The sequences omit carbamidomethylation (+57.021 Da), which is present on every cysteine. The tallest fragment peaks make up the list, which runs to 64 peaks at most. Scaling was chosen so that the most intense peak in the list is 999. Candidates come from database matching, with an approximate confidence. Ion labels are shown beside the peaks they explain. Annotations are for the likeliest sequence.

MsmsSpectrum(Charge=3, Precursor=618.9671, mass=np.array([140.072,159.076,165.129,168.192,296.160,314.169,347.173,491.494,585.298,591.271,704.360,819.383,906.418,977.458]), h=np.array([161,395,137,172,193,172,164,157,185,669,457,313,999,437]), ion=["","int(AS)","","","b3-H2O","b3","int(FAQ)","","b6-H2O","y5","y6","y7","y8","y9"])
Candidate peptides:
1. ELAAFAQFASDLDEATR | high, 90%
Formula: C81H123N21O29; Calculated monoisotopic mass: 1853.8796 Da; Mass error: -0.0 ppm; Share of listed intensity explained: 86%; Cleavages seen: 6 of 16; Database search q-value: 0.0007; Protein: ATP synthase subunit alpha (atpA, Q9HT18); Residues: 403-419; Taxon: Pseudomonas aeruginosa

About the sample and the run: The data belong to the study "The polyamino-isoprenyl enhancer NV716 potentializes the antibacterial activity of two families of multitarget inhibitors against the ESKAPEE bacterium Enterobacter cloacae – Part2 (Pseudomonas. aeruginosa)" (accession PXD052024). Organism of origin: Pseudomonas aeruginosa BWHPSA046. Experimental condition: strain: PAO1; material: total cell lysate; extract: streptavidin enrichment of desthiobiotin-clicked proteins. The digesting enzyme was trypsin. Instrument: Q Exactive Plus. Note that fragments of known charge are reported as if singly charged.